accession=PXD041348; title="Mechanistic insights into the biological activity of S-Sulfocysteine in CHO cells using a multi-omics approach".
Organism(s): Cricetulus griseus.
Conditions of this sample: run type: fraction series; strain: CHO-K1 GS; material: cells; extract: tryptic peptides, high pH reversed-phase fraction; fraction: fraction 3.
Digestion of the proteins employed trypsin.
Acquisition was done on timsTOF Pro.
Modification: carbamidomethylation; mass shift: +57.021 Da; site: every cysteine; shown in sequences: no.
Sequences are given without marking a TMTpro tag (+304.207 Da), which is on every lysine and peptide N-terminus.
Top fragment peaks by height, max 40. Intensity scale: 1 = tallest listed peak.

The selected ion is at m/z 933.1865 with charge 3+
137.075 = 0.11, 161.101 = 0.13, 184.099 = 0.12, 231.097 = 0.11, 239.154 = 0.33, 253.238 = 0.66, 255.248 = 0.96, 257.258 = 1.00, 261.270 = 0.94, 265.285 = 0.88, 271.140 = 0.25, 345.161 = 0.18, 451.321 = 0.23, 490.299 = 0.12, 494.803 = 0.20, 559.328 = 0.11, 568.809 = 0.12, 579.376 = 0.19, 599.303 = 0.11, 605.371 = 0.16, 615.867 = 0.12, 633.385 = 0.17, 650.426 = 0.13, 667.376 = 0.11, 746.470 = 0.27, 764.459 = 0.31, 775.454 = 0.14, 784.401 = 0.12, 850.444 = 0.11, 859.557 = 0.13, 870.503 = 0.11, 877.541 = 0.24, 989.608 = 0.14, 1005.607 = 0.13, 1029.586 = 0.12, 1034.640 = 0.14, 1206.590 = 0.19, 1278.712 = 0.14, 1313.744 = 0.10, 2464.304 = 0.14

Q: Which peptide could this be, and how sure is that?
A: LSQLIEELTTSGESQLNAQK
Confidence in the match: 99%

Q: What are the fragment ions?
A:
764.459 y4
746.470 b4
877.541 y5
451.321 y1
579.376 y2
633.385 b3
1278.712 y9
650.426 y3
1005.607 y6
859.557 b5
784.401 y12^2
1313.744 b9-H2O

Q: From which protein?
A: UV-stimulated scaffold protein A (Uvssa, A0A9J7HAJ4), residues 5 to 24.